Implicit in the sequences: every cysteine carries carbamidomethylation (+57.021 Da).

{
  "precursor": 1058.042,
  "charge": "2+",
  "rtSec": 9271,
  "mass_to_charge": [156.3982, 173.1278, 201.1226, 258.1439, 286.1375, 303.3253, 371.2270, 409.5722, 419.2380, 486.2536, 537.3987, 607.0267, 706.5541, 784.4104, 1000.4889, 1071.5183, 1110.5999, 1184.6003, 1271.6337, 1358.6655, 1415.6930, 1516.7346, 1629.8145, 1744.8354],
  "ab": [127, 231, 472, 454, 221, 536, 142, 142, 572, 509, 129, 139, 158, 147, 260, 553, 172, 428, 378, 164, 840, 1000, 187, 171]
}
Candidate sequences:
- SLGLDITGSSLASEAFFPFR | 99%
Modified residues: none
Chemical formula: C97H147N23O30
Theoretical neutral mass: 2114.0684 Da
Explained intensity: 83%
Bonds covered: 13 of 19
Source protein: Bifunctional purine biosynthesis protein PurH (purH, B9L973)
Matched peaks:
- 419.2380: y3+
- 784.4104: y6+
- 1000.4889: y8+
- 1071.5183: y9+
- 1184.6003: y10+
- 1271.6337: y11+
- 1358.6655: y12+
- 1415.6930: y13+
- 1516.7346: y14+
- 1629.8145: y15+
- 1744.8354: y16+
- 201.1226: b2+
- 258.1439: b3+
- 371.2270: b4+
- 486.2536: b5+
- 173.1278: a2+
- 286.1375: int. GLD

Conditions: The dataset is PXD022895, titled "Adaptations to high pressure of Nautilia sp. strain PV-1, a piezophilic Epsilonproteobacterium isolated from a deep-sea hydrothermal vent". Origin (species): Nautilia sp. PV-1. Peptides were produced with trypsin as the protease. Spectra from Q Exactive HF.